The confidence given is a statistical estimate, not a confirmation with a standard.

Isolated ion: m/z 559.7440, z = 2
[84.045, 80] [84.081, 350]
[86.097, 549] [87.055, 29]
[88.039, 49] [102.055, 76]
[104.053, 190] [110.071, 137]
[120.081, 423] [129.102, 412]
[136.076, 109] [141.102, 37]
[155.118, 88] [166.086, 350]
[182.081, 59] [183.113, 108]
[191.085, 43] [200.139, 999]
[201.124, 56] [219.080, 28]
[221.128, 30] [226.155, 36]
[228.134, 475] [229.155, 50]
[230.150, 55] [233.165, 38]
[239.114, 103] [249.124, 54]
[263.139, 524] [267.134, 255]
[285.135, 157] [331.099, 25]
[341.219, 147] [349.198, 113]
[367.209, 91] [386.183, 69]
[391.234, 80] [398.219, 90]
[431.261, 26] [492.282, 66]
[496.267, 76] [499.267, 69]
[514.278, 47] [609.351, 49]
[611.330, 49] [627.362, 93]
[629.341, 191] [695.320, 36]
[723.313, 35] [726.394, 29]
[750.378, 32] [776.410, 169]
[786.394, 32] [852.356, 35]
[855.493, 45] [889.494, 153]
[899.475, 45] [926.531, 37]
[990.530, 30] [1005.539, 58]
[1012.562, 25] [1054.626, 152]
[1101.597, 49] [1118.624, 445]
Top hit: MSKDNFETF
Chance of being right: 95%
Modified residues: none
Elemental formula: C49H71N11O17S
Theoretical neutral mass: 1117.4750 Da
Mass error: -1.4 ppm
Cleavages seen: 4 of 8
From protein: NFX1-type zinc finger-containing protein 1 (ZNFX1, Q9P2E3)
Residues: 456-464
Residues the ladder does not order: M1-S2, K3-F6
Identified fragments:
84.045,immonium E-H2O
84.081,immonium K-NH3
87.055,immonium N
88.039,immonium D
102.055,immonium E
104.053,immonium M
120.081,immonium F
166.086,y1
191.085,a2
219.080,b2
249.124,y2-H2O
267.134,y2
695.320,a6
723.313,b6
852.356,b7
Probable co-eluting peptide: NIIFHTKPF (2+, m/z 558.81): b2 228.134, y2 263.139, b3 341.219, y3 391.234, y4 492.282, y5 629.341, b6 726.394, y6 776.410, y7 889.494

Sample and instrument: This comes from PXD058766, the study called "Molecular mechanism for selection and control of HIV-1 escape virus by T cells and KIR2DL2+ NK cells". The study's record names Homo sapiens and Human immunodeficiency virus 1. Recorded for this sample: strain: CD4.221-C*12:02; material: B lymphoblastoid cells; treatment: HIV-1 NL4-3 PolV472A infection; genotype: virus Pol V472A mutant; time: 3 days post infection; extract: HLA class I peptides (W6/32 immunoprecipitation); fraction: even fraction pool. Protease digestion: not performed. These spectra were measured on Q Exactive HF.